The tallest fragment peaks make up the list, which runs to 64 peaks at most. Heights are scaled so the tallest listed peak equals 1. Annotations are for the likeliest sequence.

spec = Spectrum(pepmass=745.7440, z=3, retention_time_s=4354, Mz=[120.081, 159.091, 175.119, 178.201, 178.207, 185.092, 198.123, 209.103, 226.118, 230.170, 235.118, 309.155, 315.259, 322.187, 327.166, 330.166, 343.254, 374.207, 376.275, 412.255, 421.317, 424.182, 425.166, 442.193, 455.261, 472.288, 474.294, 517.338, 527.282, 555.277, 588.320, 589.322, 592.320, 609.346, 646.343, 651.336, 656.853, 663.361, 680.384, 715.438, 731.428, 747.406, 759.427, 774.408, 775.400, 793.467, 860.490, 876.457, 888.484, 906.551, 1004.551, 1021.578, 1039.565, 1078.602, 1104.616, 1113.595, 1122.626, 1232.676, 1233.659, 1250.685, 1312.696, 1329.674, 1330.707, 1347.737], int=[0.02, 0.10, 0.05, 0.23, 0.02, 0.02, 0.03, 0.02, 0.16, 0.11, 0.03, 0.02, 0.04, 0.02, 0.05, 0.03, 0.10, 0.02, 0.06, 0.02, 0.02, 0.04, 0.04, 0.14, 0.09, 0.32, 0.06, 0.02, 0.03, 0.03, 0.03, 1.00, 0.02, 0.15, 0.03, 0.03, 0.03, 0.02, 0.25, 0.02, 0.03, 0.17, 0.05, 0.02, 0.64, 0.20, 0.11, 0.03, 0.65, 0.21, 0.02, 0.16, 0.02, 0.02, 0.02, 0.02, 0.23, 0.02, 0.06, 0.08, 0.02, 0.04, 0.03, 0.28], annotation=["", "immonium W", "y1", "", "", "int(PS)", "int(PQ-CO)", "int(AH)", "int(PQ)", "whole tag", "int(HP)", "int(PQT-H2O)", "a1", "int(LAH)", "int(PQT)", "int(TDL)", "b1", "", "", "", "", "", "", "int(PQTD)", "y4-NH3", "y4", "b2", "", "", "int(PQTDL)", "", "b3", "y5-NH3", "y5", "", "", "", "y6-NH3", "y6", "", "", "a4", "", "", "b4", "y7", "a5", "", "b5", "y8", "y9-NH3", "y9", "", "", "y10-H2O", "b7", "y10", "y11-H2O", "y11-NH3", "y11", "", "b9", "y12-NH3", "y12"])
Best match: (tmt)-IMDWLPQTDLLAHPSIR
Estimated confidence: very strong
Alternative assignments: none found
Mods: a TMT 6/10/11-plex tag on the N-terminus
Formula: C99[13C]4H164N25[15N]O27S
Mass error: +0.8 ppm
Share of listed intensity explained: 87%
Bond coverage: 14 of 16
From protein: UDP-glucuronosyltransferase 3A2 (Ugt3a2, Q8JZZ0)
Residues whose order the peaks leave open: P14-I16

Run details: The sample originates from Mus musculus. Conditions of this sample: run type: fraction series; material: liver; genotype: Hlcs floxed; time: 24 h fasted; tmt mix: eGFP-injected control and iCre-injected Hlcs liver knockout; fraction: 12. The peptides come from proteins digested with trypsin. The spectra come from Orbitrap Fusion Lumos, and fragmentation was by HCD.